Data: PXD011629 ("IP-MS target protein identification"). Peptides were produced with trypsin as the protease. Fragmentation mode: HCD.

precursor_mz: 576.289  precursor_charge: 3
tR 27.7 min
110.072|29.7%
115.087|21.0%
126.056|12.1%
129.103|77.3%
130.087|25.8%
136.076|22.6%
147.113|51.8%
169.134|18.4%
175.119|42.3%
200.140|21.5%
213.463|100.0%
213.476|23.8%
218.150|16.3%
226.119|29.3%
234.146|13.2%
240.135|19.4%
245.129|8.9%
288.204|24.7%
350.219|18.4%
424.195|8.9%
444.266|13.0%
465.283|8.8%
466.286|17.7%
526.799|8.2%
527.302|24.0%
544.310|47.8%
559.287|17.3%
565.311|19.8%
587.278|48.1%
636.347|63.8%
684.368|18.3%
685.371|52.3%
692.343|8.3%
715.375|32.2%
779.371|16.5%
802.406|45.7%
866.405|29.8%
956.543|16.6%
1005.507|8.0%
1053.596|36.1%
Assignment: VLHSQAPQSSM[Oxidation]QEIR
ID confidence: almost certain
Formula: C71H119N23O25S
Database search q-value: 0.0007
Protein: AarF domain-containing protein kinase 1 (ADCK1, Q86TW2)
Measured neutral mass: 1725.845 Da
Order not shown by the fragments: V1-H3, S4-Q5, P7-Q8, M11-E13
Ions assigned:
immonium H: 110.07
y1: 175.12
y2: 288.20
b3: 350.22
int. HSQA: 424.20
b5: 565.31
b6: 636.35
y5: 692.34
y6-CH4SO: 715.38
y6: 779.37
y7-CH4SO: 802.41
y7: 866.41